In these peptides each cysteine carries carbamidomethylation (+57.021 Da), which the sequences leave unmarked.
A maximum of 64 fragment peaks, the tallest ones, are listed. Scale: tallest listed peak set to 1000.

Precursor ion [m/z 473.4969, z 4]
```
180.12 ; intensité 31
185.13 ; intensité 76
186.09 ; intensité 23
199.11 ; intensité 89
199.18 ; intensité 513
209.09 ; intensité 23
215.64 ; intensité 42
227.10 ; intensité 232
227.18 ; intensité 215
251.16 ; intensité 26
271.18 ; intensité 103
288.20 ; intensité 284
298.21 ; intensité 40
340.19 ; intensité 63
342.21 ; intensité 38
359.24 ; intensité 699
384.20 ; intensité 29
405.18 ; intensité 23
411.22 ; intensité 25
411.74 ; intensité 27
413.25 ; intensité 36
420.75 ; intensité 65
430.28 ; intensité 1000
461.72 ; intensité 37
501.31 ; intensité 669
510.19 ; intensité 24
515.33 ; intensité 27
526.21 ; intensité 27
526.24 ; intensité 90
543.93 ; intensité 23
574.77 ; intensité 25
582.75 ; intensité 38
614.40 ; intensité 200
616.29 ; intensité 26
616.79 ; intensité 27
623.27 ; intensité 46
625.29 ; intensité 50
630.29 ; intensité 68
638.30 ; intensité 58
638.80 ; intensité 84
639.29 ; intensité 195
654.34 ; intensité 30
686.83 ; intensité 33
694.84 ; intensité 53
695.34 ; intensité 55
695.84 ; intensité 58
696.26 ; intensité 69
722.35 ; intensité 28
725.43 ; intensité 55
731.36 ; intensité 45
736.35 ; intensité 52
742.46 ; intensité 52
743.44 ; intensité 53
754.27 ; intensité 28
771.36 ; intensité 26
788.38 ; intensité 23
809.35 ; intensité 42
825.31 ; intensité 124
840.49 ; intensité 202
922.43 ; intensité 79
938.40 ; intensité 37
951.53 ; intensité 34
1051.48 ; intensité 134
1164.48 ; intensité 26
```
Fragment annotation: 180.12: y3^2; 185.13: internal LA; 186.09: internal AN; 199.11: internal EP-CO; 199.18: a2; 209.09: internal EP-H2O; 215.64: y4^2; 227.10: internal EP; 227.18: b2; 251.16: y5^2; 271.18: y2-NH3; 288.20: y2; 298.21: b3; 340.19: internal PEL; 342.21: y3-NH3; 359.24: y3; 411.22: internal PELA; 411.74: y8-H2O^2; 413.25: y4-NH3; 420.75: y8^2; 430.28: y4; 461.72: b8^2; 501.31: y5; 526.24: b9^2; 574.77: b10^2; 614.40: y6; 630.29: b11-H2O^2; 639.29: b11^2; 686.83: b12-H2O^2; 695.84: b12^2; 722.35: b13-H2O^2; 725.43: y7-H2O; 731.36: b13^2; 736.35: b7; 743.44: y7; 788.38: y14-H2O^2; 840.49: y8; 922.43: b8; 951.53: y9-H2O; 1051.48: b9
First choice: LLANGDKWEPELAAAIR with an aluminium ion in place of three protons (+23.958 Da); the site is not settled
Probability: 90%
Alternative assignments: nothing close
Species: Chaetomium thermophilum

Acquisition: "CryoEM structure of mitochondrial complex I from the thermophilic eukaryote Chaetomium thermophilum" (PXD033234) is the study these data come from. The sample under study is from Thermochaetoides thermophila. Recorded for this sample: material: purified mitochondrial complex I. Digestion of the proteins employed trypsin. Instrument and fragmentation method: Orbitrap Fusion Lumos, HCD.